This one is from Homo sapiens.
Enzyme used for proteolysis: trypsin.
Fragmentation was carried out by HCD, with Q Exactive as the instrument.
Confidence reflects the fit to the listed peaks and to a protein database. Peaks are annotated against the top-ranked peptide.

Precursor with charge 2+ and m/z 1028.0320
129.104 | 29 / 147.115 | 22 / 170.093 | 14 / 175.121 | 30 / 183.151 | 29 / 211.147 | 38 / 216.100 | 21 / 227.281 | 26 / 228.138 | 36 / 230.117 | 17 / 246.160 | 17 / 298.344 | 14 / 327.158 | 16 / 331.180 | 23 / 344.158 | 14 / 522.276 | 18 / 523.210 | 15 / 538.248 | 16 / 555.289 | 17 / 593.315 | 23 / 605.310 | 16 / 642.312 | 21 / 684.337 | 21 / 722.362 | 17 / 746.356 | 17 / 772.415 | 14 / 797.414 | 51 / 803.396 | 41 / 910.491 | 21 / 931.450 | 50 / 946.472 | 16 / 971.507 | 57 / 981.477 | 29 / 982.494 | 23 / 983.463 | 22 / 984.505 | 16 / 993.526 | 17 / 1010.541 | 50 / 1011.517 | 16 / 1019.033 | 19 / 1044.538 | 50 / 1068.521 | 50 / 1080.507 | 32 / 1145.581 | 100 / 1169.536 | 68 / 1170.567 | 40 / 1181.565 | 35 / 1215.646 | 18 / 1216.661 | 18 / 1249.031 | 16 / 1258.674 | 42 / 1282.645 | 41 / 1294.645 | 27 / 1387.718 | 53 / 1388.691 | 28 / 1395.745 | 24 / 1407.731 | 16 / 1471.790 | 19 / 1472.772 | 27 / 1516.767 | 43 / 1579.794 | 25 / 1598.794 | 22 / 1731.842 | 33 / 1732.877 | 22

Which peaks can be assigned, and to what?
y1 +R = 175.121, y2 +A = 246.160, y4 +FE = 522.276, y5 +A = 593.315, y6 +H[+15.9949] = 746.356, y7 +G = 803.396, y8 +Q = 931.450, y9 +L = 1044.538, y10 +T = 1145.581, y11 +I = 1258.674, y12 +E = 1387.718, y13 +E = 1516.767, y15 +SQ = 1731.842, y17^2 +PL = 971.507, b2 +IP = 211.147, b7 = 797.414, b8 +I = 910.491, b9-H2O = 993.526, a2 = 183.151, p-H2O^2 = 1019.033, internal PLSQE = 555.289

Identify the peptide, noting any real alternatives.
IPLSQEEITLQGH[+15.9949]AFEAR
P(correct): 90%

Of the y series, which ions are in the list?
y1, y2, y4, y5, y6, y7, y8, y9, y10, y11, y12, y13, y15 and y17.